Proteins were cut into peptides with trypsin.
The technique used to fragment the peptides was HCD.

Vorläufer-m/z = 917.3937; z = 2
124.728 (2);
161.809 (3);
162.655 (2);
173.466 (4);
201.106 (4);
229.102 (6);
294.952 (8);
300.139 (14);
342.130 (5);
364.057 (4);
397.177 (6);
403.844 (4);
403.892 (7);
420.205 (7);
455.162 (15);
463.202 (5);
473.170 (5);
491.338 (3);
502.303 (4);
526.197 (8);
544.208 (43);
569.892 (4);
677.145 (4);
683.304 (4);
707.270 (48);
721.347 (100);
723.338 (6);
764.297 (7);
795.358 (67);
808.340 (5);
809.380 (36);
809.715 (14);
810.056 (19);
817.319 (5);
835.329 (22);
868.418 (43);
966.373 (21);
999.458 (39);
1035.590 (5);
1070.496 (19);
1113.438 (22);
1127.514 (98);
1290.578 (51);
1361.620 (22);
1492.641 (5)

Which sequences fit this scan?
EDPMAYGAMFPGFGGMR 0.99

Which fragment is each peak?
420.205: y4
721.347: y7 +PGF
868.418: y8 +F
999.458: y9 +M
1070.496: y10 +A
1127.514: y11 +G
1290.578: y12 +Y
1361.620: y13 +A
1492.641: y14 +M
795.358: y15^2+ +P
342.130: b3 +EDP
473.170: b4 +M
544.208: b5 +A
707.270: b6 +Y
764.297: b7 +G
835.329: b8 +A
966.373: b9 +M
1113.438: b10 +F
455.162: b4-H2O
526.197: b5-H2O
817.319: b8-H2O
201.106: internal-PM-CO
229.102: internal-PM
300.139: internal-PMA
463.202: internal-PMAY

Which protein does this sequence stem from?
Ameloblastin (AMBN, Q9NP70), residues 270 to 286.